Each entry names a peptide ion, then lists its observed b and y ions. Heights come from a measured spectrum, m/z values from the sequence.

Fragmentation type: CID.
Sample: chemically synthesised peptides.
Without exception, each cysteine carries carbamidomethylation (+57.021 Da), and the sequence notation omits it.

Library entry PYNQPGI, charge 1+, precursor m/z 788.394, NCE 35
[657.2991] 5 [b6]
[600.2776] 6 [b5]
[528.2776] 3 [y5]
[503.2249] 100 [b4]
[414.2347] 3 [y4]
[375.1663] 12 [b3]
[286.1761] 5 [y3]
[261.1234] 8 [b2]